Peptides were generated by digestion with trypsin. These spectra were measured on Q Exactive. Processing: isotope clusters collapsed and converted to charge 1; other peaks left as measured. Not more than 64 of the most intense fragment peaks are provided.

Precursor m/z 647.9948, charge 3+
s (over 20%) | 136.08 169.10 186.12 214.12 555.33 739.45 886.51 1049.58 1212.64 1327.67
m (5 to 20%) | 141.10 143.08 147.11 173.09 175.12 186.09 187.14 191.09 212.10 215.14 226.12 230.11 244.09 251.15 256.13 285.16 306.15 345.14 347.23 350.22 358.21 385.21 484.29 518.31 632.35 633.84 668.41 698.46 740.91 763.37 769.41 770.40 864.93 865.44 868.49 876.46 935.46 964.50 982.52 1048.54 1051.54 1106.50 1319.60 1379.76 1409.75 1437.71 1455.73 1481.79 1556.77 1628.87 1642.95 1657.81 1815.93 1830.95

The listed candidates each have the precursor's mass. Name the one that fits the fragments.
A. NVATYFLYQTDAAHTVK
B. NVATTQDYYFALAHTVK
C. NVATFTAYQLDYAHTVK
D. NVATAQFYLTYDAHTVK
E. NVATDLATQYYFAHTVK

Best fit: B
Looking at matched b and y ions, we get 9 for A, 16 for B, 9 for C, 9 for D and 9 for E.

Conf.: almost certain, 99%
Peaks accounted for: 186.12 [a2] | 886.51 [y8] | 1049.58 [y9] | 136.08 [Y immonium] | 214.12 [b2] | 739.45 [y7] | 1327.67 [y11] | 1212.64 [y10] | 555.33 [y5] | 484.29 [y4] | 668.41 [y6] | 1455.73 [y12] | 1556.77 [y13] | 230.11 [int. TQ] | 345.14 [int. TQD] | 285.16 [b3] | 1437.71 [y12-H2O] | 865.44 [y15^2+ M+1] | 1657.81 [y14] | 147.11 [y1] | 864.93 [y15^2+] | 347.23 [y3] | 244.09 [int. QD] | 212.10 [int. TQ-H2O] | 173.09 [int. AT]